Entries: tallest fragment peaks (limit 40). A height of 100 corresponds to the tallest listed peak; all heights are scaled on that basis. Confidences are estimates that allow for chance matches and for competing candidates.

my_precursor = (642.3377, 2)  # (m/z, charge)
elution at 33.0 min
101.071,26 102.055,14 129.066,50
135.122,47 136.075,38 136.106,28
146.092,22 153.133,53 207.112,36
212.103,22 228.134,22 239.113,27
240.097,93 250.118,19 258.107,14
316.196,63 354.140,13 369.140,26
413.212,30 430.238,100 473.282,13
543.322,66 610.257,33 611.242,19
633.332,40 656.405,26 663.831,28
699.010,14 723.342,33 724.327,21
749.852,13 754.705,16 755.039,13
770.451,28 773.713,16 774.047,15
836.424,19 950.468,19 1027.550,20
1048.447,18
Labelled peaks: 101.071 = a1, 102.055 = imm(E), 135.122 = y1-H2O, 136.075 = imm(Y), 136.106 = y1-NH3, 153.133 = y1, 228.134 = internal NI, 239.113 = b2-H2O, 240.097 = b2-NH3, 258.107 = internal QE, 316.196 = y2, 369.140 = b3-NH3, 413.212 = y3-NH3, 430.238 = y3, 543.322 = y4, 610.257 = b5-H2O, 611.242 = b5-NH3, 633.332 = precursor-H2O²⁺, 656.405 = y5, 723.342 = b6-H2O, 724.327 = b6-NH3, 770.451 = y6, 836.424 = b7-H2O, 950.468 = b8-H2O, 1027.550 = y8
Match: QQEQNIINYK[+6.0201] (high, 99%)
PTMs: a heavy SILAC label on K10
Error: -0.3 ppm
Share of listed intensity explained: 74%
Bond coverage: 7 of 9
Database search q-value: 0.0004
Organism: Mus musculus
Observed mass: 1282.661 Da
Order not fixed by the main ion series: E3-Q4

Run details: The origin of the sample is Mus musculus. The sample: treatment: pulsed SILAC heavy lysine diet. Cleaved with trypsin. Frag. method: HCD.